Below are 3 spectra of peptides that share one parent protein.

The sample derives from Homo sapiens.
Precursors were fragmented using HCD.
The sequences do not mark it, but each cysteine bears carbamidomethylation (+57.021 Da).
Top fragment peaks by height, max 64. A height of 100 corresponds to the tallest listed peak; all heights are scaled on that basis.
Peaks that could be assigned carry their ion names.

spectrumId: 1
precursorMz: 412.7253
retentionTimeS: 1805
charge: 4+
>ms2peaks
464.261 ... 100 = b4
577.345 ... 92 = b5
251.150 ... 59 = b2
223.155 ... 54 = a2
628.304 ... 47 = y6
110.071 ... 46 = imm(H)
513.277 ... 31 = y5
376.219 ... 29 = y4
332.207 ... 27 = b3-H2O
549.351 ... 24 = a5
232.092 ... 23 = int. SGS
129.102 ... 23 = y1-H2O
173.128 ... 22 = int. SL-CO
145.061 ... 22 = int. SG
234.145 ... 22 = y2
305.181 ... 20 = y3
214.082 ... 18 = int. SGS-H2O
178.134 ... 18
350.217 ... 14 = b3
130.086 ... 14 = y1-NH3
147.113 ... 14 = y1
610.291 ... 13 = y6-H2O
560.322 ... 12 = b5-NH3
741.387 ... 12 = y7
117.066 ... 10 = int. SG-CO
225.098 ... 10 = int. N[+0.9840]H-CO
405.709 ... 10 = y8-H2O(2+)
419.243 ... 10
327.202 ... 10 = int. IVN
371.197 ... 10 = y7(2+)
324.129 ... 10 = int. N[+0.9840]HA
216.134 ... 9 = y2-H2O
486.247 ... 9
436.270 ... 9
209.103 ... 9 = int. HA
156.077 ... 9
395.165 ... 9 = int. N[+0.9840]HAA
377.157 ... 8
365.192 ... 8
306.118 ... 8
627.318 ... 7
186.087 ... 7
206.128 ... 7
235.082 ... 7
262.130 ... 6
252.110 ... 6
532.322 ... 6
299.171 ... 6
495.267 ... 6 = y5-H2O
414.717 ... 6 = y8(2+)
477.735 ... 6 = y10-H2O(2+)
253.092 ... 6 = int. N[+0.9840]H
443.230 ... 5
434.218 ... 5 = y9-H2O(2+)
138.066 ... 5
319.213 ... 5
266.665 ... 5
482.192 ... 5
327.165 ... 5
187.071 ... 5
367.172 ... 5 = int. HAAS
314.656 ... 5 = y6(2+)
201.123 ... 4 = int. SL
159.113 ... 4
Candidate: HIVNIVSGSLN[+0.9840]HAASK (confidence 0.99)

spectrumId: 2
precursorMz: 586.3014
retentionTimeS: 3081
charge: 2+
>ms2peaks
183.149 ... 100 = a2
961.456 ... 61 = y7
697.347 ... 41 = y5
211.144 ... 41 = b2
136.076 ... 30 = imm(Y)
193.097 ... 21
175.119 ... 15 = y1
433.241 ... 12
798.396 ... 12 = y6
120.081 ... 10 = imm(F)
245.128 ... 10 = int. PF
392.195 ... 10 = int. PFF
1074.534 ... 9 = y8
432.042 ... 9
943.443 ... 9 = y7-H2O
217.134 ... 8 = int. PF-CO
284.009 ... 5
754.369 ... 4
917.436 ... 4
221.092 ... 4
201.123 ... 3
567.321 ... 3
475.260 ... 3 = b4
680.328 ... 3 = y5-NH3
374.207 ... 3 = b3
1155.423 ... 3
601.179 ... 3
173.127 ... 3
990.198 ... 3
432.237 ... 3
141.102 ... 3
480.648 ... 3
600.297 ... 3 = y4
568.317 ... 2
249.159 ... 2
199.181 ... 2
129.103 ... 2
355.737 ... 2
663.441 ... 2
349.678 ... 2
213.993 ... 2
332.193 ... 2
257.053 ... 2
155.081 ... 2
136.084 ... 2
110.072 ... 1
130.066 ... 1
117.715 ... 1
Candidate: PIYTPFFMR (confidence 0.99)

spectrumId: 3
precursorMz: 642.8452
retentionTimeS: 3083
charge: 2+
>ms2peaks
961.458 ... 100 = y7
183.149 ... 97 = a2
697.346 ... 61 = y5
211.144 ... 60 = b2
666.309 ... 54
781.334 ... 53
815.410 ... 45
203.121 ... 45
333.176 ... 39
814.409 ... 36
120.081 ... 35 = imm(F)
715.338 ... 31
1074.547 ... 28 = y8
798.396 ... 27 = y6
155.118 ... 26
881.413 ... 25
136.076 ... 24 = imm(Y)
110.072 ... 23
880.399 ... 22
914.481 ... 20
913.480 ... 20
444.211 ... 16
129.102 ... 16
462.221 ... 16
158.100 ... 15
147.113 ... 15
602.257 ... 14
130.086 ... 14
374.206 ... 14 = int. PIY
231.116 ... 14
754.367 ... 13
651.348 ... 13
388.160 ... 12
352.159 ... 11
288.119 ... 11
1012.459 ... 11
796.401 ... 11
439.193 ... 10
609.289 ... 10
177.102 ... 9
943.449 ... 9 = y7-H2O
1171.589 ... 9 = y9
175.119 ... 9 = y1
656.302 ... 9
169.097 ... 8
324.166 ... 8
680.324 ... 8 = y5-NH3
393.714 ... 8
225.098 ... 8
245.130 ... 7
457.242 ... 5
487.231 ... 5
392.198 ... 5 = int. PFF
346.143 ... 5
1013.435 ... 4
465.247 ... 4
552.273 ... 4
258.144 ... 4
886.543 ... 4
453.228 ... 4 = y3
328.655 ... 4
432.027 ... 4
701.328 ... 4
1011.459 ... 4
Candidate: IPIYTPFFMR (confidence 0.99)
Apparently also in the isolation window: YSHVDLVVMVDGFEGEK, charge 3, m/z 641.98; its peaks: y1 (147.113), y3 (333.176), b3 (388.160), y4 (462.221), b4 (487.231), b5 (602.257), y5 (609.289), y6 (666.309), b6 (715.338), y7 (781.334), b7 (814.409), y8 (880.399), b8 (913.480)

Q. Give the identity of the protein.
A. Serine--tRNA ligase, cytoplasmic (SARS1, P49591).

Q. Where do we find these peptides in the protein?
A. IPIYTPFFMR (221-230), PIYTPFFMR (222-230), HIVNIVSGSLNHAASK (360-375).

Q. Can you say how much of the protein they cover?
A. The covered part amounts to 26 of 514 residues (5%).